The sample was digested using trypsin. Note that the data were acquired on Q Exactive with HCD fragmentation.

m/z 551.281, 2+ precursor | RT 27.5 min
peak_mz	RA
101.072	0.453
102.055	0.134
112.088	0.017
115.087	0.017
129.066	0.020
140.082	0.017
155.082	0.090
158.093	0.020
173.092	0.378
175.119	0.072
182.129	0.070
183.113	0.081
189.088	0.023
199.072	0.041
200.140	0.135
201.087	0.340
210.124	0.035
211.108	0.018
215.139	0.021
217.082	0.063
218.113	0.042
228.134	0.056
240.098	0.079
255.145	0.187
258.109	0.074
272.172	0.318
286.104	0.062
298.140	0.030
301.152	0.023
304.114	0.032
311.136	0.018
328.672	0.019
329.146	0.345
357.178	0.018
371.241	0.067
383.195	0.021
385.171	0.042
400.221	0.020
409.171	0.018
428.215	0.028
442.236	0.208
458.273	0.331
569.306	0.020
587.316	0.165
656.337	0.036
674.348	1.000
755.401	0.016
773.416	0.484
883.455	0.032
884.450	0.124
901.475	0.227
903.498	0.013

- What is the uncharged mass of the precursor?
  Multiplying (m/z − 1.00728) by 2 gives a neutral mass of 1100.547 Da.

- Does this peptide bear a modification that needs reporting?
  No, none.

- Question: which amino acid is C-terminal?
  R, that is, arginine.

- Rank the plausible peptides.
  #1 AEQVSESVPR	99%

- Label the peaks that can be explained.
  175.12,y1
272.17,y2
371.24,y3
458.27,y4
587.32,y5
674.35,y6
773.42,y7
901.48,y8
201.09,b2
329.15,b3
428.22,b4
158.09,y1-NH3
255.15,y2-NH3
569.31,y5-H2O
656.34,y6-H2O
328.67,y6-H2O++
755.40,y7-H2O
884.45,y8-NH3
442.24,y8-H2O++
311.14,b3-H2O
173.09,a2
301.15,a3
400.22,a4
189.09,internal-SE-CO
199.07,internal-SE-H2O
200.14,internal-QV-CO
217.08,internal-SE
228.13,internal-QV
240.10,internal-EQ-H2O
258.11,internal-EQ
286.10,internal-SES-H2O
304.11,internal-SES
357.18,internal-EQV
101.07,immonium Q
102.06,immonium E
112.09,immonium R-NH3